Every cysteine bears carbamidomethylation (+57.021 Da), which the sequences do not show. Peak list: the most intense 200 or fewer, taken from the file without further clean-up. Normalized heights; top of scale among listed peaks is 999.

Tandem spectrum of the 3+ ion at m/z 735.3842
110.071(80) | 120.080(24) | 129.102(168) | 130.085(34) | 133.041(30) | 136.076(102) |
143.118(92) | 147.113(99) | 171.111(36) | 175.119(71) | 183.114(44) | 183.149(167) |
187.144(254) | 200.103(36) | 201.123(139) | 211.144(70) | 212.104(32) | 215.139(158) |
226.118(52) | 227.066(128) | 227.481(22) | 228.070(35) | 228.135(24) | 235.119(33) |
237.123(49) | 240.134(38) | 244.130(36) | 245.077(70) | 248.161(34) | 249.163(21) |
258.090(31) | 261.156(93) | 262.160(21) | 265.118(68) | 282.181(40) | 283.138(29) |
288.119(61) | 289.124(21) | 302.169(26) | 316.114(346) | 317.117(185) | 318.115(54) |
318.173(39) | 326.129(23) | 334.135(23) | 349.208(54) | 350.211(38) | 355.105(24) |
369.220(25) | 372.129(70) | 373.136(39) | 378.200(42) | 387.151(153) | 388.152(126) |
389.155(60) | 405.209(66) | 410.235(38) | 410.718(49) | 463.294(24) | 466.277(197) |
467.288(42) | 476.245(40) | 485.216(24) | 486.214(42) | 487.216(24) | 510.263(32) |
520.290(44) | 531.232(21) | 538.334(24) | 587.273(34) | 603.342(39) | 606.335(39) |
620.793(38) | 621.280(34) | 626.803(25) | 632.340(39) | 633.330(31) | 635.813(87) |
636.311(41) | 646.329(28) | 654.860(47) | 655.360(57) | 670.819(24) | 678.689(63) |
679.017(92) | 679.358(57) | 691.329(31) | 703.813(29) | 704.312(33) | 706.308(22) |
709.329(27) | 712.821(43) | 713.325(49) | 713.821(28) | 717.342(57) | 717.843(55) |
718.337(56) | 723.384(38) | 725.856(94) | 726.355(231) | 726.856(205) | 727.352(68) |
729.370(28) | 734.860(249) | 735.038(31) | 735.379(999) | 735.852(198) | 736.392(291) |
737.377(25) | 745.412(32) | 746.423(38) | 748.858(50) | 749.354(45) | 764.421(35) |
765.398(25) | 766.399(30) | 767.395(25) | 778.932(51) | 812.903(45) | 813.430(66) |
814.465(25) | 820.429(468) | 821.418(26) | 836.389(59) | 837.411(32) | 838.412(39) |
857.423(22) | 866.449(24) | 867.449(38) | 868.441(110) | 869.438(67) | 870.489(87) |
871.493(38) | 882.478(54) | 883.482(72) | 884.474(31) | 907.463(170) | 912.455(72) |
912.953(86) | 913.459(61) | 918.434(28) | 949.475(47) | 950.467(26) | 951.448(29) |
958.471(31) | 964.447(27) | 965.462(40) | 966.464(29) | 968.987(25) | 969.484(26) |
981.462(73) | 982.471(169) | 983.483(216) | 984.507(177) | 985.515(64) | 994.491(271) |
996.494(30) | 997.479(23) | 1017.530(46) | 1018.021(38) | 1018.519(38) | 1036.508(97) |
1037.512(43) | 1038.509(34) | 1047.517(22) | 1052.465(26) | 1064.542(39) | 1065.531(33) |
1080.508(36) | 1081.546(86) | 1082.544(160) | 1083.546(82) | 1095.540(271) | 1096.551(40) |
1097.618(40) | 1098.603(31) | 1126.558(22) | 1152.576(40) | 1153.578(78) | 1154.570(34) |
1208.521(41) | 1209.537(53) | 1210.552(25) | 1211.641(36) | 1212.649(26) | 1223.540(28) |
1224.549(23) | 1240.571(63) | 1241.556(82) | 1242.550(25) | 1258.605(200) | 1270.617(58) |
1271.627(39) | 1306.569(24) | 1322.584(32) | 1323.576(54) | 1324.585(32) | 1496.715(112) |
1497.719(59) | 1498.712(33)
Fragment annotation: 110.071 imm H | 143.118 a_2 | 171.111 b_2 | 175.119 y_1 | 520.290 y_4 | 626.803 y_11-H2O 2+ | 635.813 y_11 2+ | 636.311 y_11 2+ isotope | 646.329 y_17 3+ | 691.329 y_12-H2O 2+ | 748.858 y_13 2+ | 749.354 y_13 2+ isotope | 812.903 y_14 2+ | 836.389 y_7 | 912.455 y_16 2+ | 912.953 y_16 2+ isotope | 913.459 y_16 2+ 2nd isotope | 949.475 y_8 | 968.987 y_17 2+ | 969.484 y_17 2+ isotope | 1017.530 y_18 2+ | 1036.508 y_9 | 1037.512 y_9 isotope | 1038.509 y_9 2nd isotope | 1270.617 y_11 | 1271.627 y_11 isotope | 1496.715 y_13 | 1497.719 y_13 isotope | 1498.712 y_13 2nd isotope
Interpretation: AVPIAQKPEPHSLSNDTLMR [90%]
Molecular formula: C95H158N28O30S
Theoretical neutral mass: 2203.1419 Da
Precursor mass error: -5.1 ppm
Matched intensity: 11%
Bonds covered: 11 of 19
Protein match: Diablo IAP-binding mitochondrial protein (DIABLO, A0AAA9T9X9)
Organism: Bos taurus
Measured neutral mass: 2203.131 Da

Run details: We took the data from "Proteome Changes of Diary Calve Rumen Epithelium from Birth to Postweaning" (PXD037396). The sample was sourced from Bos taurus. Sample conditions: strain: Holstein; material: rumen epithelium. Peptides were generated by digestion with trypsin. Note that the data were acquired on Q Exactive HF with HCD fragmentation.